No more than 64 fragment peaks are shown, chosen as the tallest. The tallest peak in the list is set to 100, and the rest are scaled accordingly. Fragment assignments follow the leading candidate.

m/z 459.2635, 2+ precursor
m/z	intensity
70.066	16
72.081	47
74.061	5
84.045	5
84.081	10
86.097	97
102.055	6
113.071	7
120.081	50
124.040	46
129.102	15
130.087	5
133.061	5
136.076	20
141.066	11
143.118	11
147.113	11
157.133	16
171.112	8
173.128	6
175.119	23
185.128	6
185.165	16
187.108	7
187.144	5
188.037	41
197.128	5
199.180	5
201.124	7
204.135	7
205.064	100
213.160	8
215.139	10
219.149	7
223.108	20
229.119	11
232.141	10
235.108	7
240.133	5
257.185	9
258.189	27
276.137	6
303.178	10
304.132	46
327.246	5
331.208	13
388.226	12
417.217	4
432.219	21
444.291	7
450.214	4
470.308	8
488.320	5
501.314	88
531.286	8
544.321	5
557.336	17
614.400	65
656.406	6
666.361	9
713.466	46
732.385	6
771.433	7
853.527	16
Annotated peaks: V immonium 72.08, L/I immonium 86.10, b2-CH4SO 141.07, internal-LG-CO 143.12, internal-LG 171.11, y1 175.12, internal-VL-CO 185.17, b2 205.06, internal-VL 213.16, y2 232.14, b3-CH4SO 240.13, a3 276.14, b3 304.13, y3 331.21, b4 417.22, y4 444.29, y5 501.31, y6 614.40, y7 713.47
Proposed sequence: GM[Oxidation]VLGIVGR
Confidence in the match: 99%
PTMs: oxidation on M2
Formula: C39H72N12O11S
Calculated mass: 916.5164 Da
Mass error: -4.3 ppm
Matched intensity: 53%
Observed mass: 916.512 Da

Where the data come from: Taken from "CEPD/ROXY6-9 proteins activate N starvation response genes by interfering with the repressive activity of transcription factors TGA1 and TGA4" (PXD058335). Sample species: Arabidopsis thaliana. Roots labeled with 150 µM biotin for 1 h; streptavidin bead enrichment of biotinylated proteins, SDS-PAGE in-gel trypsin digest, C18 StageTip cleanup; nanoLC-MS/MS on Q Exactive HF, DDA top10 HCD. Recorded for this sample: strain: Col-0; material: root; treatment: biotin 150 µM, 1 h; extract: streptavidin pull-down of biotinylated proteins. The protease here was trypsin. Run on Q Exactive HF. Note that fragments of known charge are reported as if singly charged.